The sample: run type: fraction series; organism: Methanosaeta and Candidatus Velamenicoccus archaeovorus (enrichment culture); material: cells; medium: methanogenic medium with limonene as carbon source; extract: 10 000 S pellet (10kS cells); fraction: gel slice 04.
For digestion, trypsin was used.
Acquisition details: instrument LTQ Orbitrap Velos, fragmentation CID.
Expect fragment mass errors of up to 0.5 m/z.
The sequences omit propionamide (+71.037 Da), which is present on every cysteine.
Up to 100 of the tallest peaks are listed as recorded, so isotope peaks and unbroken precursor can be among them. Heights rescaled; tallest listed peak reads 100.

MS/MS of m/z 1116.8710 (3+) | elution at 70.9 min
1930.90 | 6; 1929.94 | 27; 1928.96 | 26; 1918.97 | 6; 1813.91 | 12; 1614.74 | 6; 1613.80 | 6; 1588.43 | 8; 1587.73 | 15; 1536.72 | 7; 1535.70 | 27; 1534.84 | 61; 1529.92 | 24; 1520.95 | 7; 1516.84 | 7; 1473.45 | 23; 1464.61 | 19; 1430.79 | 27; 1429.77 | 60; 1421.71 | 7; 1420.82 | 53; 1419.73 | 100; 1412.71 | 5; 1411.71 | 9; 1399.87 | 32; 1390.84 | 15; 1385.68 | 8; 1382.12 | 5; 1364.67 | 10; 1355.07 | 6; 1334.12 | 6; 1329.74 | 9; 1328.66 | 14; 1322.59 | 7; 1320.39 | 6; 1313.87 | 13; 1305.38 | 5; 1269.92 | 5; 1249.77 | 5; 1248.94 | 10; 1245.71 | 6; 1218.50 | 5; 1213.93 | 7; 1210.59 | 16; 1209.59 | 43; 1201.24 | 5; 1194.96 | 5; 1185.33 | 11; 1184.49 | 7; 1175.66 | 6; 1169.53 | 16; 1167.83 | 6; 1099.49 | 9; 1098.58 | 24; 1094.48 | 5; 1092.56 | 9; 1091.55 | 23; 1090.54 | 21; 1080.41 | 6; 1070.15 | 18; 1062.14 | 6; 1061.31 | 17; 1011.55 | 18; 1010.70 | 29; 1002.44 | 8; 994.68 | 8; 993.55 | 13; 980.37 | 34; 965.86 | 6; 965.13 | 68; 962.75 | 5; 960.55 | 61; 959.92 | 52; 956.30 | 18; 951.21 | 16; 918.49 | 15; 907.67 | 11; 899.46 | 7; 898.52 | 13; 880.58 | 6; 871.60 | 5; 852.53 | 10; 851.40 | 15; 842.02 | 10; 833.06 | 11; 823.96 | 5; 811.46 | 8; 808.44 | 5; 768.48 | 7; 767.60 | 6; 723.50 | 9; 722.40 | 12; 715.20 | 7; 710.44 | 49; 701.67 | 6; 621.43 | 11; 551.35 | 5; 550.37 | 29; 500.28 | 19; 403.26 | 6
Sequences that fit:
1. ISMGHIATTVSDDTPSSLDPLTQEETAFLDR isolated at M+1 | 0.99
PTMs: none
Theoretical neutral mass: 3346.5875 Da
Matched intensity: 74%
Bonds covered: 20 of 30
Measured neutral mass: 3347.591 Da (M+1 peak)
Order taken from the database: I1-A7, P15-S16, S17-L18, T22-Q23
Assignments: 403.26: y3; 550.37: y4; 551.35: y4 isotope; 621.43: y5; 710.44: b7; 722.40: y6; 811.46: b8; 842.02: b17-H2O++; 898.52: b18-H2O++; 907.67: b18++; 951.21: y17-H2O++; 959.92: y17++; 965.13: b19++; 980.37: y8; 993.55: b10-H2O; 994.68: b10-H2O isotope; 1010.70: y18++; 1061.31: b21-H2O++; 1070.15: b21++; 1090.54: y9-H2O; 1091.55: y9-NH3; 1092.56: y9-NH3 isotope; 1098.58: b11; 1099.49: b11 isotope; 1169.53: y21++; 1175.66: b23-H2O++; 1209.59: y10; 1210.59: y10 isotope; 1218.50: y22++; 1248.94: b24++; 1313.87: b25++; 1322.59: y11; 1328.66: b13; 1329.74: b13 isotope; 1390.84: b27-H2O++; 1399.87: b27++; 1411.71: y26++ or b14-H2O; 1419.73: y12; 1420.82: y12 isotope; 1429.77: b14; 1430.79: b14 isotope; 1473.45: b28++; 1516.84: y13-H2O; 1520.95: b29-H2O++; 1529.92: b29++; 1534.84: y13; 1535.70: y13 isotope; 1587.73: b30++; 1613.80: b16; 1614.74: b16 isotope; 1813.91: b18; 1918.97: y17; 1928.96: b19; 1929.94: b19 isotope